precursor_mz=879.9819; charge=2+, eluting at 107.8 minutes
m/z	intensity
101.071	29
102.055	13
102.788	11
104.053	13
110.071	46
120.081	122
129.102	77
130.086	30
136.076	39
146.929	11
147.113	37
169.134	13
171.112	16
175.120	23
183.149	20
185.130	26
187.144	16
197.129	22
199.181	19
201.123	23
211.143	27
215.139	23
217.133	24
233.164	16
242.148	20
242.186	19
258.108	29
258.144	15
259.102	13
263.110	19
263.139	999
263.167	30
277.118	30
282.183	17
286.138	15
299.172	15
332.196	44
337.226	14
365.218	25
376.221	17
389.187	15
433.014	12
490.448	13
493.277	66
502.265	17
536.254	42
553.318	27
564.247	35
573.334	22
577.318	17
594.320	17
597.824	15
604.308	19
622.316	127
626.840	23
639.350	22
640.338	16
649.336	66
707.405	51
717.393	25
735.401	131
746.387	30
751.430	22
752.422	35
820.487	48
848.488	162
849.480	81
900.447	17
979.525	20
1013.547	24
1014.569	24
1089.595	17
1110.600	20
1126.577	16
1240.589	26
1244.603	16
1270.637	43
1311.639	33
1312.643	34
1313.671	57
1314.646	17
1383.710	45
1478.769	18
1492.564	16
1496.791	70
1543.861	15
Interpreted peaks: 263.14 y2, 376.22 y3, 1110.60 y10, 242.19 b2, 649.34 b5, 746.39 b6, 900.45 b8, 1013.55 b9, 1270.64 b11, 1383.71 b12, 1496.79 b13, 1478.77 b13-H2O, 171.11 int GL, 183.15 int IP-CO, 211.14 int IP, 242.15 int LQ, 258.11 int QE, 258.14 int KE, 277.12 int EF, 299.17 int GLQ, 365.22 int PPGL, 493.28 int PPGLQ, 536.25 int KEFM, 622.32 int PPGLQE, 101.07 imm Q, 102.06 imm E, 104.05 imm M, 120.08 imm F
First choice: LKEFMPPGLQELIPF (confidence 99%)
Modifications: none; Precursor error: +3.8 ppm; Backbone bonds with an ion: 8 of 14; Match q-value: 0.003; Protein match: Serine--tRNA ligase, cytoplasmic (SARS1, P49591); Location: 456-470; Taxon: Homo sapiens; Precursor neutral mass: 1757.949 Da

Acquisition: The sample derives from Homo sapiens. Conditions of this sample: strain: VCaP; material: prostate cancer cell line. The digest was prepared with trypsin. How were the spectra acquired? On Q Exactive Plus, using HCD.